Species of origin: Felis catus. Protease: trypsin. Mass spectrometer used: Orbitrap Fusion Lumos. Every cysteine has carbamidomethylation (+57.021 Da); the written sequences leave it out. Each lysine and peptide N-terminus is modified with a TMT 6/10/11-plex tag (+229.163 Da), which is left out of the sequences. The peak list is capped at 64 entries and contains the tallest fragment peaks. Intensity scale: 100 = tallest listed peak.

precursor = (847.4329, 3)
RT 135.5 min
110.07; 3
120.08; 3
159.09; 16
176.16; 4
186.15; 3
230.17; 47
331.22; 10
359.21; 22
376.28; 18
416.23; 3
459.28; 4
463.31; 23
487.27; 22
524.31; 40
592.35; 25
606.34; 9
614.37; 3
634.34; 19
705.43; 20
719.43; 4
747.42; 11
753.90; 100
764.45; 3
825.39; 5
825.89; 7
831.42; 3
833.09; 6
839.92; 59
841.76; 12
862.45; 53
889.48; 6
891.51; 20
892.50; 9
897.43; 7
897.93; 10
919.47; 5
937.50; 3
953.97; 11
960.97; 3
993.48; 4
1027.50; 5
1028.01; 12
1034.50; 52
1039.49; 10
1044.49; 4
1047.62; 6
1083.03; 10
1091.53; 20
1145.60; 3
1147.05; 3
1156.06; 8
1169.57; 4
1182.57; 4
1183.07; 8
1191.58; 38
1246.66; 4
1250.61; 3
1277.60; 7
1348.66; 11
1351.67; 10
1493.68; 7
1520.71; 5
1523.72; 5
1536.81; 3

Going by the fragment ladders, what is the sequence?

The precursor appears at m/z 847.4329 with charge 3+; its neutral mass is 2539.277 Da.

We read the y series from the C-terminus, starting from water plus a proton (19.018):
y1 376.28: +357.26 = K(+229.16)
y2 463.31: +87.03 = S
y3 592.35: +129.04 = E
y4 705.43: +113.08 = L/I
y5 891.51: +186.08 = W
y6 1047.62: +156.11 = R
Gap between the last y ion and the whole peptide (MH+): 1492.66 = a stretch that the mass alone does not identify

b series, read from the N-terminus, starting from a proton (1.007):
b1 359.21: +358.20 = E with the terminal +229.16
b2 487.27: +128.06 = Q
b3 634.34: +147.07 = F
b4 747.42: +113.08 = L/I
b5 862.45: +115.03 = D
b6 919.47: +57.02 = G
b7 1034.50: +115.03 = D
b8 1091.53: +57.03 = G
b9 1277.60: +186.07 = W
b11 1493.68: +216.08 = possibly D + T, or E + S (order not shown)

So far the sequence reads EQFLDGDGW<216.08>RWLESK, with masses in place of the unread parts. L stands for leucine or isoleucine, which have the same mass.

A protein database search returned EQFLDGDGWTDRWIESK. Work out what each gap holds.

- TD: calculated 216.075, observed 216.08
Its calculated mass is 2539.275 Da, and the precursor gives 2539.277.

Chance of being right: 99%
Identified fragments: 753.90 -> y10++, 839.92 -> y12++, 862.45 -> b5, 1034.50 -> b7, 230.17 -> tag ion, 524.31 -> y6++, 592.35 -> y3, 463.31 -> y2, 359.21 -> b1, 487.27 -> b2, 705.43 -> y4, 1091.53 -> b8, 891.51 -> y5, 634.34 -> b3, 376.28 -> y1, 159.09 -> immonium W, 841.76 -> parent-NH3+++, 953.97 -> y14++, 747.42 -> b4, 331.22 -> a1, 897.93 -> y13++ M+1, 1039.49 -> b15++, 606.34 -> a3, 1493.68 -> b11, 1277.60 -> b9, 897.43 -> y13++, 825.89 -> b12++ M+1, 1047.62 -> y6, 825.39 -> b12++, 1027.50 -> y15++, 919.47 -> b6, 459.28 -> a2, 1246.66 -> y8-NH3, 719.43 -> a4, 120.08 -> immonium F, 831.42 -> y12-NH3++, 1145.60 -> y7-NH3